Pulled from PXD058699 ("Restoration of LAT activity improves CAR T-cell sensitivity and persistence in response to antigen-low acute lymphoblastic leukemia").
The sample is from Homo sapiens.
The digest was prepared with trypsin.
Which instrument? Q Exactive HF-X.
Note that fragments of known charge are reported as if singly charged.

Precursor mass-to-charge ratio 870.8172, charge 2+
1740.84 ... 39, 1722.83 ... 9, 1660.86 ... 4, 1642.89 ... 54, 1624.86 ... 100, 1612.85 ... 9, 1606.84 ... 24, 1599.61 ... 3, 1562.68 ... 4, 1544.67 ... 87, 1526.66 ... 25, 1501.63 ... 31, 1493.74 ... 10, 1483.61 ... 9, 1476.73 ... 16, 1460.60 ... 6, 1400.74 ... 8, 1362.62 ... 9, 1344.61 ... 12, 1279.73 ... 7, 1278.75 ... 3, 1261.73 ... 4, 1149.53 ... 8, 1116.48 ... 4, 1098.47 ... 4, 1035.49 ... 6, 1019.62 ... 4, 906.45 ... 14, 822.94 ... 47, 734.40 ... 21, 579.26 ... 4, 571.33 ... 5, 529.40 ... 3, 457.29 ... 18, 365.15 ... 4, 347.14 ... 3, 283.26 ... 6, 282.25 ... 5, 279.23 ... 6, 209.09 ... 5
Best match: AS[+79.9663]GS[+79.9663]ENEGDYNPGRK
How sure: 0.90
PTMs: phosphorylation on S2 and phosphorylation on S4
Precursor error: +0.5 ppm
Intensity explained: 11%
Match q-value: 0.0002
From protein: DNA topoisomerase 2-beta (TOP2B, Q02880)
Measured neutral mass: 1739.620 Da
Labelled peaks: {"734.40": "y6", "457.29": "y4", "906.45": "y8", "1149.53": "y10", "1035.49": "y9", "571.33": "y5"}